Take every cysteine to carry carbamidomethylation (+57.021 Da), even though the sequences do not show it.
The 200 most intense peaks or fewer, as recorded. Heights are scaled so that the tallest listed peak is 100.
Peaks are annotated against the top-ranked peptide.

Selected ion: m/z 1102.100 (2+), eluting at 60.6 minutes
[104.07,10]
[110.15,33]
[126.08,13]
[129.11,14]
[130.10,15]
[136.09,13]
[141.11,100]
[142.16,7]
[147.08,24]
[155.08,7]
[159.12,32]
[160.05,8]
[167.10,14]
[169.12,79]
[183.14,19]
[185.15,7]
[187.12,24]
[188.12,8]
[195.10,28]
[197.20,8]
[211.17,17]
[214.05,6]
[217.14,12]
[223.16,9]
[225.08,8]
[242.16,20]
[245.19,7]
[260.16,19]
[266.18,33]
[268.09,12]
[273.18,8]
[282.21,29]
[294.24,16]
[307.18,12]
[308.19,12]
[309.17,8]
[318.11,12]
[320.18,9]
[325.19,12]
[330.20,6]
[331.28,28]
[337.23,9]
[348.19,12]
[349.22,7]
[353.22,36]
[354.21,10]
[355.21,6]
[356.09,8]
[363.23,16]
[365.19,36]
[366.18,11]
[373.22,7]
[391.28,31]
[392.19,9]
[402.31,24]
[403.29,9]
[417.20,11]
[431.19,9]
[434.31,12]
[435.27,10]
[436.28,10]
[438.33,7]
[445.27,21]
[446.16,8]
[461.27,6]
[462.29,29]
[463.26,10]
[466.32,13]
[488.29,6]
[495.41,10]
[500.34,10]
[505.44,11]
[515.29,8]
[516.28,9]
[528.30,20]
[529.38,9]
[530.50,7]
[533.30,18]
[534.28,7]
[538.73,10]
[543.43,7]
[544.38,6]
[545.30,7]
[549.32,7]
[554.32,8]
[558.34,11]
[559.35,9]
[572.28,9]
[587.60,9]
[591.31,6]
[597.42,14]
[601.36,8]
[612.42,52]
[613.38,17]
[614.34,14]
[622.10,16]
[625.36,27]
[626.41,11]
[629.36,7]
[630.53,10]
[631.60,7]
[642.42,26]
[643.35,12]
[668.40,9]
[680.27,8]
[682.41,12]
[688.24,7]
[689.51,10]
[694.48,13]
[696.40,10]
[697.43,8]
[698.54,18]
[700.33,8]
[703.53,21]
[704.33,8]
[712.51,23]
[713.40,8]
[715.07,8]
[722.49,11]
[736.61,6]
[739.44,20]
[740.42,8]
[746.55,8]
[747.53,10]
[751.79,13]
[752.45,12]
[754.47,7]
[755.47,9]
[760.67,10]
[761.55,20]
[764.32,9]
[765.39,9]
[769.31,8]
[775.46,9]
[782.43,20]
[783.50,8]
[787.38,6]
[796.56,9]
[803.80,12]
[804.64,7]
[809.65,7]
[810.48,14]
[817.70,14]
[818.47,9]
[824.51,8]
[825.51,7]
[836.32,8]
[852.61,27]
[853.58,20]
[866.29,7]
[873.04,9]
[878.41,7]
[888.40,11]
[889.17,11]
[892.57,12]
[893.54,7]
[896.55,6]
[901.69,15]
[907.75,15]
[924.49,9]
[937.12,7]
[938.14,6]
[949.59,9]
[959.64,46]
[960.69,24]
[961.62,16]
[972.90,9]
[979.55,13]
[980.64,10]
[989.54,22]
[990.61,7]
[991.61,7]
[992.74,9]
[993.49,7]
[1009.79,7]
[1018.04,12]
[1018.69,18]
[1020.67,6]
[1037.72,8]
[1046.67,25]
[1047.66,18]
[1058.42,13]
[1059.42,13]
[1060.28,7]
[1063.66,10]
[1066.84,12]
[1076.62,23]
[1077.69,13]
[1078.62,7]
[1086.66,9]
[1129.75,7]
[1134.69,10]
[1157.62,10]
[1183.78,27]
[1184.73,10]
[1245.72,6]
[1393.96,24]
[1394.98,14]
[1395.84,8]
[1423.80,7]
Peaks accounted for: y1 +K at 147.08 | y2 +I at 260.16 | y3 +A at 331.28 | y4 +A at 402.31 | y6 +PL at 612.42 | y7 +Y at 775.46 | y9 +PS at 959.64 | y10 +S at 1046.67 | y11 +H at 1183.78 | y13 +PI at 1393.96 | y14(2+) +N at 754.47 | b2 +AP at 169.12 | b3 +P at 266.18 | b4 +P at 363.23 | b5 +V at 462.29 | b6 +A at 533.30 | b7 +Y at 696.40 | b8 +N at 810.48 | b10 +PI at 1020.67 | b11 +H at 1157.62 | y1-H2O at 129.11 | y1-NH3 at 130.10 | a2 at 141.11 | a5 at 434.31 | a7 at 668.40 | a8 at 782.43 | immonium H at 110.15 | immonium Y at 136.09 | y4 iso1 at 403.29 | b5 iso1 at 463.26 | b6 iso1 at 534.28 | y6 iso1 at 613.38 | y9 iso1 at 960.69 | y10 iso1 at 1047.66 | y11 iso1 at 1184.73 | y13 iso1 at 1394.98
Putative IDs:
* APPPVAYNPIHSPSYPLAAIK [almost certain, 99%]
Mods: none | Elemental formula: C105H159N25O27 | Calculated mass: 2202.1837 Da | Intensity explained: 31% | Species: Mus musculus | Neutral mass: 2202.185 Da | Residues whose order the peaks leave open: A1-P2, P9-I10, P13-S14, P16-L17

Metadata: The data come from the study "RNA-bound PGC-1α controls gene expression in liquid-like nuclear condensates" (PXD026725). This sample is of Mus musculus origin. Enzymatic digestion was performed using trypsin. Low-resolution MS/MS; allow 0.5 m/z on fragment masses.